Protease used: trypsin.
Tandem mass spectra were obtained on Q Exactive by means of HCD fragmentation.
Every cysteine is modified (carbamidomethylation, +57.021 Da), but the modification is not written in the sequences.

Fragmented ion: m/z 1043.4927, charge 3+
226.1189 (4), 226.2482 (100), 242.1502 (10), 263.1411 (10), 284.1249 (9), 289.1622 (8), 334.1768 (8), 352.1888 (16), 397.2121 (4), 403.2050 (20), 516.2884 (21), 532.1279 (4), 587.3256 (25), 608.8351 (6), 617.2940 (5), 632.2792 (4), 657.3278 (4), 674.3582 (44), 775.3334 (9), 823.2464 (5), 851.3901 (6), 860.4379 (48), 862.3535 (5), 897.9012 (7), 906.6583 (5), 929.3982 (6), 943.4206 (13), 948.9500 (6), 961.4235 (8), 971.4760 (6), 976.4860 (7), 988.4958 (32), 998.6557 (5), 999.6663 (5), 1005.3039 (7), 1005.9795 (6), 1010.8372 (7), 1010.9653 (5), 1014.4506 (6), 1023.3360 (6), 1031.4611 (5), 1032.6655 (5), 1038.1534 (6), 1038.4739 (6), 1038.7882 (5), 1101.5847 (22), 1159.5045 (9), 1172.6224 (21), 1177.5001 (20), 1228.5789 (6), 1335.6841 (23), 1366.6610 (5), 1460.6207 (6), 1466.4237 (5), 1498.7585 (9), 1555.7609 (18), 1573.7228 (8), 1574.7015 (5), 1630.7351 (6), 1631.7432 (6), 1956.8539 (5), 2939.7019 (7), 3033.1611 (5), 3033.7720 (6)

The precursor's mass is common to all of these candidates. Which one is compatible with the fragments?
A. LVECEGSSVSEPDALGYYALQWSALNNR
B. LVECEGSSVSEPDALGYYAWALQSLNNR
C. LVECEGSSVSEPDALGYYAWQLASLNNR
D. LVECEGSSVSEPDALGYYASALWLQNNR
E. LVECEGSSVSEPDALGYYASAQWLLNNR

A = LVECEGSSVSEPDALGYYALQWSALNNR.

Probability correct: 0.99
Assigned peaks: 242.1502 (LQ internal), 284.1249 (PDA internal), 289.1622 (y2), 334.1768 (LGY internal), 403.2050 (y3), 516.2884 (y4), 587.3256 (y5), 617.2940 (PDALGY internal), 657.3278 (y6-NH3), 674.3582 (y6), 775.3334 (b7), 860.4379 (y7), 862.3535 (b8), 943.4206 (b9-H2O), 961.4235 (b9), 971.4760 (y8-NH3), 976.4860 (y17^2), 988.4958 (y8), 1101.5847 (y9), 1159.5045 (b11-H2O), 1172.6224 (y10), 1177.5001 (b11), 1335.6841 (y11), 1460.6207 (b14), 1498.7585 (y12), 1555.7609 (y13), 1573.7228 (b15), 1630.7351 (b16), 1631.7432 (b16+i), 1956.8539 (b18)